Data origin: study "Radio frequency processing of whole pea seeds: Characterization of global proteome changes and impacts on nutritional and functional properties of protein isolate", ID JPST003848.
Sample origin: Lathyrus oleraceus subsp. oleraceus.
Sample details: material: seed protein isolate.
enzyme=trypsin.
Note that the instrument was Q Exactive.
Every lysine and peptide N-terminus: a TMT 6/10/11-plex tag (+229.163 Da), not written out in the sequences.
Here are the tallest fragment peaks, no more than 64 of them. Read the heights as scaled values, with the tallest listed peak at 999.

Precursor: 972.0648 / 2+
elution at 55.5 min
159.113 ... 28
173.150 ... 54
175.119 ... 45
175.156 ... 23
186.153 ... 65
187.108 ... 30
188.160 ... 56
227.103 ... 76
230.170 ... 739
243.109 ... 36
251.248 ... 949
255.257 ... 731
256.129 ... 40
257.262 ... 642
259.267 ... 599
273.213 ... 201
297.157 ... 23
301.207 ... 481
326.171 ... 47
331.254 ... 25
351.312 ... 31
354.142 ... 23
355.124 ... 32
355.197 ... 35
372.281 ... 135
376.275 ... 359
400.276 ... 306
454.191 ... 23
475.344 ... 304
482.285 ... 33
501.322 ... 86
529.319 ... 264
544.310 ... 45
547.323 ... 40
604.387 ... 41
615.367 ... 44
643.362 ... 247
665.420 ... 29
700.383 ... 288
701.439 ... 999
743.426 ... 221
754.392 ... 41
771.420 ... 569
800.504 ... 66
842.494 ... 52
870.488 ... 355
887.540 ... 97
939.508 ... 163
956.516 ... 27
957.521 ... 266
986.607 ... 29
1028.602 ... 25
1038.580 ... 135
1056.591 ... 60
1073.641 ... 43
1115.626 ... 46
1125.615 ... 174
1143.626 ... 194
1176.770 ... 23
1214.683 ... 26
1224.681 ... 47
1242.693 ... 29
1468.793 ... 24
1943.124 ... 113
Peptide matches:
1. AVENGAVSVSVPEVK (secure)
Mods: only the fixed ones
Chemical formula: C80[13C]8H149N19[15N]2O27
Share of listed intensity explained: 67%
Organism: Pisum sativum
Observed mass: 1942.115 Da
Residues the ladder does not order: none
Annotation: 159.113 internal-VS-CO | 187.108 internal-VS | 227.103 internal-PE | 230.170 intact tag | 243.109 internal-NGA | 273.213 a1+ | 301.207 b1+ | 326.171 internal-VPE | 372.281 a2+ | 376.275 y1+ | 400.276 b2+ | 475.344 y2+ | 501.322 a3+ | 529.319 b3+ | 604.387 y3+ | 615.367 a4+ | 643.362 b4+ | 700.383 b5+ | 701.439 y4+ | 743.426 a6+ | 754.392 b6-NH3+ | 771.420 b6+ | 800.504 y5+ | 842.494 a7+ | 870.488 b7+ | 887.540 y6+ | 939.508 b8-H2O+ | 957.521 b8+ | 986.607 y7+ | 1038.580 b9-H2O+ | 1056.591 b9+ | 1073.641 y8+ | 1115.626 a10+ | 1125.615 b10-H2O+ | 1143.626 b10+ | 1224.681 b11-H2O+ | 1242.693 b11+ | 1468.793 b13+ | 1943.124 p+